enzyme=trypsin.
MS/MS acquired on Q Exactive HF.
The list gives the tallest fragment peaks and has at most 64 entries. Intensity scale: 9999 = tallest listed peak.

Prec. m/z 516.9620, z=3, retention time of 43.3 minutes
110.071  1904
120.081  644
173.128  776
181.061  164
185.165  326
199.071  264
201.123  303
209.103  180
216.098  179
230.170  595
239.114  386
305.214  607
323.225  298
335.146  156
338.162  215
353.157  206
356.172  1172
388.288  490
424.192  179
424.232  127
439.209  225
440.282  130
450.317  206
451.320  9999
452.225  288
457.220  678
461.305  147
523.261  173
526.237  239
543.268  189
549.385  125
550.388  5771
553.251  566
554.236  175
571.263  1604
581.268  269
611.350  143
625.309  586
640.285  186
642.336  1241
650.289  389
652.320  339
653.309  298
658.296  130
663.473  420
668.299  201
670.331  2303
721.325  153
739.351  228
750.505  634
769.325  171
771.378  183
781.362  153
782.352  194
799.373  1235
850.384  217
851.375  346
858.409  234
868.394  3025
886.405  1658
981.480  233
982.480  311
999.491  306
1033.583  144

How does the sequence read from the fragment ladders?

Since the precursor at m/z 516.9620 has charge 3+, its neutral mass is 1547.864 Da.

y fragments, read from the C-terminus, starting with one water and one proton (19.018):
y1 451.320: +432.302 = K(+304.21)
y2 550.388: +99.068 = V
y3 663.473: +113.085 = L/I
y4 750.505: +87.032 = S
From the final y ion to the whole peptide (MH+): 798.37 = residues left unassigned

With a proton (1.007) as the starting point, the b ladder from the N-terminus reads:
b? 356.172: +355.165 = residues left unassigned
b? 457.220: +101.048 = T
b? 571.263: +114.043 = N
b? 670.331: +99.068 = V
b? 799.373: +129.042 = E
b? 886.405: +87.032 = S
b? 999.491: +113.086 = L/I
From the end of the b ladder to the whole peptide (MH+, less water): 531.37 = a gap that could be K(+304.21) + V

The steps fix (355.165 Da)TNVESLVK(+304.21), where a mass stands for residues that they leave open. L is written for L/I.

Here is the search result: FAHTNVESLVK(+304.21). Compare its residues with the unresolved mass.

355.165: FAH, 355.164 by calculation
The whole peptide comes to 1547.863 Da, against 1547.864 measured.

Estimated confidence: 0.99
Assigned peaks:
| m/z | ion |
|---|---|
| 110.071 | immonium H |
| 120.081 | immonium F |
| 173.128 | internal-SL-28 |
| 201.123 | internal-SL |
| 209.103 | internal-AH |
| 216.098 | internal-TN |
| 239.114 | internal-HT |
| 305.214 | whole tag |
| 335.146 | internal-HTN-18 |
| 338.162 | b3-18 |
| 353.157 | internal-HTN |
| 356.172 | b3 |
| 424.192 | internal-AHTN |
| 439.209 | b4-18 |
| 451.320 | y1 |
| 452.225 | internal-HTNV |
| 457.220 | b4 |
| 543.268 | a5 |
| 550.388 | y2 |
| 553.251 | b5-18 |
| 554.236 | b5-17 |
| 571.263 | b5 |
| 642.336 | a6 |
| 652.320 | b6-18 |
| 653.309 | b6-17 |
| 663.473 | y3 |
| 670.331 | b6 |
| 750.505 | y4 |
| 771.378 | a7 |
| 781.362 | b7-18 |
| 782.352 | b7-17 |
| 799.373 | b7 |
| 858.409 | a8 |
| 868.394 | b8-18 |
| 886.405 | b8 |
| 981.480 | b9-18 |
| 999.491 | b9 |